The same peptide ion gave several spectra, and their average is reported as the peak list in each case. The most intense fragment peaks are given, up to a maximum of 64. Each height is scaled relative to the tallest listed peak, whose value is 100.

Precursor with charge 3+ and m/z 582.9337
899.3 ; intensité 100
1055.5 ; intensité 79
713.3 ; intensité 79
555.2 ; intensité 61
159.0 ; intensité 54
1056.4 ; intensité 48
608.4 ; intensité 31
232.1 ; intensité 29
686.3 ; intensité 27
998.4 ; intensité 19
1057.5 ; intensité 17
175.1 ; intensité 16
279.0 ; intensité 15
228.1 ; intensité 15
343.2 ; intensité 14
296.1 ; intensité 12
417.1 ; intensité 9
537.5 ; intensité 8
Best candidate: GM(+15.99)EGSTLGVWSAHGEGR
Probability: 0.90
Mods: oxidation on M2 | Elemental formula: C72H111N23O26S | Matched intensity: 79%
Annotated peaks: {"y1": 175.1, "y2": 232.1, "y5": 555.2, "y7": 713.3, "y8": 899.3, "y9": 998.4, "y10": 1055.5, "y3-H2O": 343.2, "immonium W": 159.0, "y10 isotope": 1056.4}

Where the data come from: The biological material was derived from Zea mays. The data were collected using HCD fragmentation. MS2 resolution: low (0.5 m/z tolerance).